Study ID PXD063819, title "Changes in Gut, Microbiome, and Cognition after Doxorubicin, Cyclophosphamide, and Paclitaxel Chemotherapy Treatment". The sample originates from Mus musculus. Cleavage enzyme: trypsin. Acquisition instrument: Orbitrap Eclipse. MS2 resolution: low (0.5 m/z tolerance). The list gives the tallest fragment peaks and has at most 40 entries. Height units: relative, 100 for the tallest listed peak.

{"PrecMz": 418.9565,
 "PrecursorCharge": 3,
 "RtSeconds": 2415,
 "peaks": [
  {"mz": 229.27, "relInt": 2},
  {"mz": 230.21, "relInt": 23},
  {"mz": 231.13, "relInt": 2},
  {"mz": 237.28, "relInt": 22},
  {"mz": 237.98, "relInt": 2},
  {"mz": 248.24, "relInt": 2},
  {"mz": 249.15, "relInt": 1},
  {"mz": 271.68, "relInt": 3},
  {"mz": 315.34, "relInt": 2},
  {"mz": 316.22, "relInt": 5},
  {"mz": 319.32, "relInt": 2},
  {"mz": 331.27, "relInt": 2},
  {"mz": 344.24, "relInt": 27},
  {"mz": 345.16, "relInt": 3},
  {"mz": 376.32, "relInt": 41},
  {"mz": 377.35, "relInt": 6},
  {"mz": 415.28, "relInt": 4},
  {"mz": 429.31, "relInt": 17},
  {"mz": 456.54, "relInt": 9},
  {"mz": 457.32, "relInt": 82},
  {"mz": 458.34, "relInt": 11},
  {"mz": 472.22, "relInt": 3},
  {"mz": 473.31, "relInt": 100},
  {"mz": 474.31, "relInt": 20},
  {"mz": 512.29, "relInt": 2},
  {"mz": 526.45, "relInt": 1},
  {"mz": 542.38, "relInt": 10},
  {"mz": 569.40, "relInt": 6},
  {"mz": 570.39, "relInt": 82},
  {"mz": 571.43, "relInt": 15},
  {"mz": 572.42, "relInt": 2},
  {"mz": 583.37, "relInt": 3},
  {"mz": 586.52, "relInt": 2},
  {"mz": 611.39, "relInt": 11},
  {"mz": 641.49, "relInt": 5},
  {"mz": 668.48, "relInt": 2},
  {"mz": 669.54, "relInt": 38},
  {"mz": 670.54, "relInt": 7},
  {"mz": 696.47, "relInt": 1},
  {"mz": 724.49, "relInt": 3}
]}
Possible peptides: {"(tmt)-NLIVIPK(tmt)": "99%"}
Theoretical neutral mass: 1253.8477 Da; Bonds covered: 6 of 6; Stretches of unproven order: none
Peak annotations: y2²⁺ = 237.28, a1 = 316.22, b1 = 344.24, y1 = 376.32, y1+i = 377.35, a2 = 429.31, y6²⁺ = 456.54, b2 = 457.32, b2+i = 458.34, y2 = 473.31, y2+i = 474.31, a3 = 542.38, y3-NH3 = 569.40, b3 = 570.39, b3+i = 571.43, y3 = 586.52, y4-NH3 = 668.48, b4 = 669.54, b4+i = 670.54